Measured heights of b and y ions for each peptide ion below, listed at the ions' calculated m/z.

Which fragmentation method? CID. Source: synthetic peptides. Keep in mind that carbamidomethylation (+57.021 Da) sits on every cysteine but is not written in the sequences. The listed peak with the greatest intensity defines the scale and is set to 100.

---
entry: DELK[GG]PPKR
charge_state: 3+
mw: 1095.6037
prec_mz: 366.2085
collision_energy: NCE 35
mass: [175.119, 245.077, 249.163, 349.179, 358.161, 370.232, 400.267, 426.774, 491.296, 497.319, 600.299]
height: [2, 29, 18, 3, 5, 1, 4, 100, 19, 10, 2]
label: ["y1+", "b2+", "y4++", "b5++", "b3+", "y5++", "y3+", "y6++", "y7++", "y4+", "b4+"]

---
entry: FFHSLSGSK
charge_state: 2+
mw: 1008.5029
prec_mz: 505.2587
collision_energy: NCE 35
mass: [291.166, 295.144, 358.190, 378.198, 388.690, 432.203, 491.282, 519.235, 578.314, 632.319, 715.373, 719.351, 862.442, 863.405]
height: [2, 7, 100, 5, 2, 31, 10, 2, 33, 2, 41, 2, 2, 3]
label: ["y3+", "b2+", "y7++", "y4+", "b7++", "b3+", "y5+", "b4+", "y6+", "b5+", "y7+", "b6+", "y8+", "b8+"]

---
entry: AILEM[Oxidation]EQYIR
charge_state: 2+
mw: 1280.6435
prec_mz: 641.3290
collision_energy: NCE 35
mass: [185.128, 288.203, 298.213, 427.255, 428.205, 451.266, 492.726, 549.268, 574.291, 579.325, 605.810, 703.333, 708.367, 831.392, 855.403, 984.445, 994.455, 1097.530, 1107.539]
height: [2, 13, 7, 6, 5, 33, 7, 100, 6, 13, 5, 6, 20, 16, 33, 41, 14, 29, 24]
label: ["b2+", "y2+", "b3+", "b4+", "y6++", "y3+", "y7++", "y8++", "b5+", "y4+", "y9++", "b6+", "y5+", "b7+", "y6+", "y7+", "b8+", "y8+", "b9+"]

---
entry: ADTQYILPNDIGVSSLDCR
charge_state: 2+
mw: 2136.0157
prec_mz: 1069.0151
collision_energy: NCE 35
mass: [335.150, 450.177, 561.266, 563.261, 579.241, 650.293, 692.325, 737.325, 805.409, 836.393, 861.430, 893.415, 925.459, 975.983, 1006.499, 1016.505, 1121.526, 1131.532, 1235.568, 1244.616, 1332.621, 1400.706, 1445.705, 1487.738, 1558.789, 1687.854, 1721.853, 1802.881]
height: [3, 2, 2, 1, 4, 3, 13, 16, 25, 2, 2, 20, 1, 2, 6, 1, 3, 2, 2, 7, 100, 6, 35, 1, 7, 1, 2, 1]
label: ["y2+", "y3+", "y10++", "y4+", "b5+", "y5+", "b6+", "y6+", "b7+", "y7+", "y15++", "y8+", "y16++", "y17++", "y9+", "b9+", "y10+", "b10+", "y11+", "b11+", "y12+", "b13+", "y13+", "b14+", "y14+", "b16+", "y15+", "b17+"]

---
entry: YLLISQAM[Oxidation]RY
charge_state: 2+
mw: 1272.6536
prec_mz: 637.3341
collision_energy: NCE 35
mass: [182.081, 277.155, 338.182, 342.660, 386.176, 390.239, 442.718, 485.218, 499.260, 503.323, 546.797, 556.255, 590.355, 684.313, 718.413, 771.345, 789.451, 884.429, 936.486, 997.514, 1092.587]
height: [1, 36, 18, 2, 1, 50, 1, 19, 17, 23, 52, 23, 8, 16, 5, 100, 9, 38, 11, 31, 5]
label: ["y1+", "b2+", "y2+", "y5++", "y6++", "b3+", "y7++", "y3+", "y8++", "b4+", "b9++", "y4+", "b5+", "y5+", "b6+", "y6+", "b7+", "y7+", "b8+", "y8+", "b9+"]

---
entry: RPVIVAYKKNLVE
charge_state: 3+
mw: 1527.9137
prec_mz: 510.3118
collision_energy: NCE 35
mass: [148.060, 247.129, 254.161, 283.195, 318.713, 353.230, 365.727, 400.245, 447.258, 464.292, 466.314, 474.256, 482.777, 528.340, 565.382, 585.361, 602.351, 636.419, 638.387, 641.903, 686.914, 691.438, 730.446, 799.482, 893.509, 927.577, 964.546]
height: [3, 8, 2, 6, 14, 10, 3, 5, 10, 3, 49, 3, 11, 5, 35, 11, 10, 32, 3, 100, 19, 89, 8, 11, 5, 3, 3]
label: ["y1+", "y2+", "b2+", "b5++", "b6++", "b3+", "y6++", "b7++", "y7++", "b8++", "b4+", "y4+", "y8++", "b9++", "b5+", "b10++", "y5+", "b6+", "y11++", "b11++", "y12++", "b12++", "y6+", "b7+", "y7+", "b8+", "y8+"]

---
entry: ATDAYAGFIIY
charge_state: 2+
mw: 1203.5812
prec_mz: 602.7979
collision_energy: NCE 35
mass: [182.081, 288.119, 295.165, 359.156, 408.249, 522.219, 555.318, 593.257, 612.339, 650.278, 683.376, 797.346, 846.440, 910.430, 1023.515]
height: [14, 1, 21, 4, 10, 36, 3, 100, 8, 4, 49, 19, 7, 30, 51]
label: ["y1+", "b3+", "y2+", "b4+", "y3+", "b5+", "y4+", "b6+", "y5+", "b7+", "y6+", "b8+", "y7+", "b9+", "b10+"]

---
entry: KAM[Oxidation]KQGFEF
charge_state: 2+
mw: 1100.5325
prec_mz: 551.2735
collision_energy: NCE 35
mass: [166.086, 200.139, 295.129, 302.168, 330.679, 347.175, 378.190, 404.213, 442.197, 451.707, 468.734, 475.270, 487.226, 499.219, 603.328, 627.277, 660.350, 755.372, 807.418, 902.408, 936.461, 973.445]
height: [14, 8, 8, 6, 2, 14, 2, 14, 10, 6, 100, 16, 25, 8, 6, 10, 8, 18, 35, 18, 12, 67]
label: ["y1+", "b2+", "y2+", "b5++", "b6++", "b3+", "y6++", "b7++", "y3+", "y7++", "b8++", "b4+", "y8++", "y4+", "b5+", "y5+", "b6+", "y6+", "b7+", "y7+", "b8+", "y8+"]

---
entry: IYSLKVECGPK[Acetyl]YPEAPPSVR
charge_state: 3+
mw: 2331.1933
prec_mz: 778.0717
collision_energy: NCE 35
mass: [277.155, 278.166, 426.732, 458.272, 508.264, 555.325, 593.317, 605.366, 626.362, 641.843, 659.347, 670.354, 704.434, 740.879, 750.369, 755.405, 814.891, 833.477, 852.457, 853.927, 864.425, 889.445, 928.472, 937.971, 985.014, 986.498, 993.507, 1015.521, 1028.530, 1030.014, 1050.529, 1079.548, 1110.062, 1317.687, 1480.750, 1777.883]
height: [1, 3, 42, 4, 13, 38, 1, 5, 13, 6, 24, 8, 4, 88, 19, 6, 2, 5, 100, 43, 4, 28, 3, 2, 2, 1, 8, 13, 17, 4, 4, 2, 1, 8, 17, 1]
label: ["b2+", "y5++", "y8++", "y4+", "y9++", "y5+", "y10++", "b5+", "y6+", "y11++", "b11++", "y12++", "b6+", "b12++", "y13++", "y7+", "y14++", "b7+", "y8+", "b14++", "y15++", "b15++", "y16++", "b16++", "y17++", "b17++", "b8+", "y9+", "y18++", "b18++", "b9+", "b19++", "y19++", "b11+", "b12+", "b15+"]

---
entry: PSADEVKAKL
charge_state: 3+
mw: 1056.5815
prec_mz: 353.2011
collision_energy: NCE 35
mass: [130.602, 132.102, 185.092, 230.168, 256.129, 260.197, 279.702, 331.234, 344.224, 371.156, 399.703, 401.737, 437.256, 459.329, 463.751, 480.772, 500.199, 558.397, 599.267, 687.440, 727.362, 802.467]
height: [1, 4, 6, 4, 3, 2, 100, 51, 93, 22, 1, 12, 22, 12, 25, 89, 22, 3, 2, 1, 1, 1]
label: ["y2++", "y1+", "b2+", "y4++", "b3+", "y2+", "y5++", "y3+", "y6++", "b4+", "b8++", "y7++", "y8++", "y4+", "b9++", "y9++", "b5+", "y5+", "b6+", "y6+", "b7+", "y7+"]